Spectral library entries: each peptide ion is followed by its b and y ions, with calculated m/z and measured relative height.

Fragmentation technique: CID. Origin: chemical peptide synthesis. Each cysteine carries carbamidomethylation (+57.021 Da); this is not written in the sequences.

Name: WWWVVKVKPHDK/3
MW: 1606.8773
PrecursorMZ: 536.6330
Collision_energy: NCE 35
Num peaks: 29
200.103 1 y3(2+)
248.629 1 y4(2+)
262.140 12 y2
312.677 1 y5(2+)
362.211 2 y6(2+)
373.166 12 b2
399.199 1 y3
426.259 2 y7(2+)
443.242 1 b6(2+)
475.793 4 y8(2+)
496.251 8 y4
525.327 40 y9(2+)
556.824 1 b8(2+)
559.245 2 b3
605.350 1 b9(2+)
618.367 100 y10(2+)
624.346 5 y5
658.314 3 b4
673.880 4 b10(2+)
711.406 34 y11(2+)
723.415 9 y6
731.393 44 b11(2+)
757.382 1 b5
851.510 1 y7
885.477 1 b6
950.578 1 y8
984.545 1 b7
1049.647 1 y9
1112.640 1 b8

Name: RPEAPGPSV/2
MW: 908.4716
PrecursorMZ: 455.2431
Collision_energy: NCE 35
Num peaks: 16
205.118 5 y2
254.161 23 b2
276.150 1 b5(2+)
302.171 65 y3
304.661 1 b6(2+)
353.188 24 b7(2+)
359.193 14 y4
383.204 65 b3
396.704 100 b8(2+)
527.282 13 y6
551.294 7 b5
608.315 66 b6
656.325 4 y7
705.368 1 b7
753.378 1 y8
792.400 40 b8

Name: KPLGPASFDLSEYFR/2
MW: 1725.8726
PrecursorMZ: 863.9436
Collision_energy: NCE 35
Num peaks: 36
322.187 5 y2
339.239 5 b3
396.261 7 b4
399.729 1 b8(2+)
457.243 1 b9(2+)
485.251 14 y3
493.313 1 b5
557.301 1 b11(2+)
564.350 4 b6
582.272 1 y9(2+)
614.293 4 y4
617.791 1 y10(2+)
651.382 3 b7
666.317 8 y11(2+)
694.828 14 y12(2+)
701.325 11 y5
703.354 1 b13(2+)
751.370 6 y13(2+)
776.888 1 b14(2+)
798.451 4 b8
799.896 78 y14(2+)
814.409 68 y6
913.478 38 b9
929.436 16 y7
1026.562 4 b10
1076.505 23 y8
1113.594 2 b11
1163.537 27 y9
1234.574 7 y10
1242.636 12 b12
1331.627 49 y11
1388.648 100 y12
1405.700 4 b13
1501.732 34 y13
1552.768 4 b14
1598.785 15 y14

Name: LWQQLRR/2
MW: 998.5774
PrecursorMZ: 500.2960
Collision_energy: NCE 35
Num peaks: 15
175.119 52 y1
286.685 1 y4(2+)
300.171 42 b2
331.220 4 y2
350.714 21 y5(2+)
413.240 4 b6(2+)
428.229 13 b3
443.754 49 y6(2+)
444.304 49 y3
556.288 13 b4
572.363 12 y4
669.372 6 b5
700.421 16 y5
825.473 100 b6
886.501 1 y6

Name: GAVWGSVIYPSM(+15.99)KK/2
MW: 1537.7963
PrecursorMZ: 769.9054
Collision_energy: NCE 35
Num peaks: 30
228.134 2 b3
275.208 1 y2
414.214 12 b4
422.243 4 y3
441.741 1 y7(2+)
471.235 11 b5
491.276 2 y8(2+)
509.275 10 y4
534.792 2 y9(2+)
558.267 7 b6
563.302 5 y10(2+)
606.328 100 y5
656.342 73 y11(2+)
657.336 15 b7
696.853 3 b13(2+)
705.876 68 y12(2+)
741.395 5 y13(2+)
770.420 1 b8
882.475 87 y7
933.483 20 b9
981.544 24 y8
1030.536 1 b10
1068.576 25 y9
1117.568 1 b11
1125.597 55 y10
1264.603 2 b12
1311.677 13 y11
1392.698 2 b13
1410.745 2 y12
1481.782 1 y13

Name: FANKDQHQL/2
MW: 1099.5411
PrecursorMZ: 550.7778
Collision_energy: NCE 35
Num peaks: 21
219.113 8 b2
231.129 1 b4(2+)
260.160 9 y2
320.656 1 y5(2+)
333.156 6 b3
384.704 2 y6(2+)
397.219 13 y3
421.201 7 b7(2+)
441.725 30 y7(2+)
461.251 8 b4
477.244 21 y8(2+)
485.230 100 b8(2+)
525.278 27 y4
576.278 45 b5
640.305 20 y5
704.336 8 b6
768.400 9 y6
841.395 43 b7
882.443 14 y7
953.480 1 y8
969.454 1 b8